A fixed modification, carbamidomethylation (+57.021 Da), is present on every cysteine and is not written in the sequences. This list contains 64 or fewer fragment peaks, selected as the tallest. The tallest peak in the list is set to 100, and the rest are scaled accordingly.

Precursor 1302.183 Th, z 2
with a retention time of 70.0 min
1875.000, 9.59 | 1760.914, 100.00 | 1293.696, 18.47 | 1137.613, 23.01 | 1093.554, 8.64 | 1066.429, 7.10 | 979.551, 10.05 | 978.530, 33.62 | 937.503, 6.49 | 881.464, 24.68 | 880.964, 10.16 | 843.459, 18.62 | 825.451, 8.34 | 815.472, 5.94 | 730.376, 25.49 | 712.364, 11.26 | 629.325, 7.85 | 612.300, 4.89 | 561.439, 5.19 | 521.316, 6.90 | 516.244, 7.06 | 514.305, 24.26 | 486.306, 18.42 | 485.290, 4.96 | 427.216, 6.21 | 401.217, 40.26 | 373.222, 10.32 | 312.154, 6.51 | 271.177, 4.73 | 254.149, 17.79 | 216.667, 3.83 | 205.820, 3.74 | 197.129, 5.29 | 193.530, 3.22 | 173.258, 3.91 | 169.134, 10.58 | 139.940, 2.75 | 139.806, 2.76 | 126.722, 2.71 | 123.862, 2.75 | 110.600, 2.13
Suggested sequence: DTLPVGFIPIQETVDTQEVAFRK, probability 0.90
Share of listed intensity explained: 72%
Bonds covered: 8 of 22
Neutral mass: 2602.351 Da
Order taken from the database: D1-L3, V5-F7, P9-E12, T13-V14, T16-V19, A20-K23
Marked peaks:
1875.000, 9.59 (unassigned) | 1760.914, 100.00 (y15) | 1293.696, 18.47 (y11) | 1137.613, 23.01 (y20^2) | 1093.554, 8.64 (y9) | 1066.429, 7.10 (unassigned) | 979.551, 10.05 (unassigned) | 978.530, 33.62 (y8) | 937.503, 6.49 (y16^2) | 881.464, 24.68 (unassigned) | 880.964, 10.16 (y15^2) | 843.459, 18.62 (b8) | 825.451, 8.34 (b8-18) | 815.472, 5.94 (unassigned) | 730.376, 25.49 (b7) | 712.364, 11.26 (b7-18) | 629.325, 7.85 (unassigned) | 612.300, 4.89 (unassigned) | 561.439, 5.19 (unassigned) | 521.316, 6.90 (y4) | 516.244, 7.06 (unassigned) | 514.305, 24.26 (int PVGFI) | 486.306, 18.42 (unassigned) | 485.290, 4.96 (unassigned) | 427.216, 6.21 (b4) | 401.217, 40.26 (int PVGF) | 373.222, 10.32 (unassigned) | 312.154, 6.51 (b3-18) | 271.177, 4.73 (unassigned) | 254.149, 17.79 (int PVG) | 216.667, 3.83 (unassigned) | 205.820, 3.74 (unassigned) | 197.129, 5.29 (int PV) | 193.530, 3.22 (unassigned) | 173.258, 3.91 (unassigned) | 169.134, 10.58 (int PV-28) | 139.940, 2.75 (unassigned) | 139.806, 2.76 (unassigned) | 126.722, 2.71 (unassigned) | 123.862, 2.75 (unassigned) | 110.600, 2.13 (unassigned)

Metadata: Taxon: Homo sapiens. The peptides result from digestion with trypsin. Fragmentation mode: HCD.